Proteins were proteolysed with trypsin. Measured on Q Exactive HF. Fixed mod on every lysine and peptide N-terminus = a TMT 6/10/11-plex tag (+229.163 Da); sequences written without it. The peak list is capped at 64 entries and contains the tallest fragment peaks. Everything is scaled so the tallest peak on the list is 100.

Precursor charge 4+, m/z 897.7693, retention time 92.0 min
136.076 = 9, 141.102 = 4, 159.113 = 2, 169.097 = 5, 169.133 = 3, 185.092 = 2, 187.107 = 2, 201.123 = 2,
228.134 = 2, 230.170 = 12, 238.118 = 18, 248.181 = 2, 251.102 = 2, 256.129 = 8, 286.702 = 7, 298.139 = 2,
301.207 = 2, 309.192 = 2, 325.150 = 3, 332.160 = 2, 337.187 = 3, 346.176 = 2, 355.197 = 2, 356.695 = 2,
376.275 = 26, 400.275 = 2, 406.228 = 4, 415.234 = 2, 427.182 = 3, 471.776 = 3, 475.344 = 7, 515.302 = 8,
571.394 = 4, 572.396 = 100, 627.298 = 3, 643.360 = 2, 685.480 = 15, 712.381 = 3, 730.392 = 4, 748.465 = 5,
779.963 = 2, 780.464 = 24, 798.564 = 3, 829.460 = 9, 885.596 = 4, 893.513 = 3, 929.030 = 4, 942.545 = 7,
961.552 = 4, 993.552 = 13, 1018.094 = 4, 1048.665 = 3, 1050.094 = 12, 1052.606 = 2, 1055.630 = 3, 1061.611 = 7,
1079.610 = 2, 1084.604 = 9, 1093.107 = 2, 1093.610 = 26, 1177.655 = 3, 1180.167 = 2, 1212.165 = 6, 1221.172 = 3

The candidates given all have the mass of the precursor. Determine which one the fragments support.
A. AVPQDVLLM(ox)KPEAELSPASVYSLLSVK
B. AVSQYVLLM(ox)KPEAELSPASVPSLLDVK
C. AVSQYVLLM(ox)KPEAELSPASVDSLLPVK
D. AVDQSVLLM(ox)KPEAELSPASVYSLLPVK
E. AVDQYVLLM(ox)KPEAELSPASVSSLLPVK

D fits best.

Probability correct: 0.99
Identified fragments: 136.076 is imm Y; 141.102 is int(PA-CO); 159.113 is int(SV-CO); 169.097 is int(PA); 185.092 is int(SP); 187.107 is int(SV); 201.123 is int(LS); 230.170 is cleaved tag; 238.118 is int(SPA-H2O); 251.102 is int(YS); 256.129 is int(SPA); 286.702 is y3++; 298.139 is int(PEA); 301.207 is b1; 355.197 is int(PASV); 376.275 is y1; 400.275 is b2; 427.182 is int(PEAE); 475.344 is y2; 515.302 is b3; 572.396 is y3; 627.298 is int(PEAELS); 643.360 is b4; 685.480 is y4; 712.381 is b5-H2O; 730.392 is b5; 780.464 is b10++; 798.564 is y5; 829.460 is b6; 885.596 is y6; 893.513 is b12++; 929.030 is b13++; 942.545 is b7; 993.552 is b14++; 1048.665 is y7; 1050.094 is b15++; 1055.630 is b8; 1084.604 is b16-H2O++; 1093.610 is b16++; 1177.655 is b18++; 1212.165 is b19-H2O++; 1221.172 is b19++